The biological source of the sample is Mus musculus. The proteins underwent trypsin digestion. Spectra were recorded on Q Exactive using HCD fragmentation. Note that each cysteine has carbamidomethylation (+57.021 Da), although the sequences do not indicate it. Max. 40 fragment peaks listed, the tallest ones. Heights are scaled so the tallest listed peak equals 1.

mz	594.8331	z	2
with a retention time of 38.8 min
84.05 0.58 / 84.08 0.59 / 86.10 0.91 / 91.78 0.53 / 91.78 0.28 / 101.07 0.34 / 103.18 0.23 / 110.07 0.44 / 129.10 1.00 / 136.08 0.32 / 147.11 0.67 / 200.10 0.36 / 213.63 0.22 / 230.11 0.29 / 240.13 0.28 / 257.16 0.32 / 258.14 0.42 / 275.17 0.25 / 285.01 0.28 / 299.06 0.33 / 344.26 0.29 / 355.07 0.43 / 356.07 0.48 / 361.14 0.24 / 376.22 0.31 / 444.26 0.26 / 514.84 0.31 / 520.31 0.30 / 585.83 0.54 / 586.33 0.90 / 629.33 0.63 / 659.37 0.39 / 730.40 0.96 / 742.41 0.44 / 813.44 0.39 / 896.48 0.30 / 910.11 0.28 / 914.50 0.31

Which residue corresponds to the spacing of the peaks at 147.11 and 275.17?
The residue matching the gap of 128.06 is glutamine (Q), residue mass 128.06.

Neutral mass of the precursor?
Using (m/z − 1.00728) × 2, the mass is 1187.652 Da.

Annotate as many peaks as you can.
147.11 y1 +K, 275.17 y2 +Q, 376.22 y3 +T, 629.33 b5, 742.41 b6 +L, 813.44 b7 +A, 914.50 b8 +T, 129.10 y1-H2O, 257.16 y2-H2O, 258.14 y2-NH3, 896.48 b8-H2O, 585.83 prec-H2O^2, 586.33 prec-NH3^2, 84.05 Imm-E-H2O, 84.08 Imm-K-NH3, 86.10 Imm-L/I, 101.07 Imm-Q

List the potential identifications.
ERLTELATQK (confidence 99%)

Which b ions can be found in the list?
b5, b6, b7 and b8.

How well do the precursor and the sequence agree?
Calculated m/z 594.8328 implies an error of +0.5 ppm.

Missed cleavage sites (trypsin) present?
Cleavage did not occur after R2; the total is 1.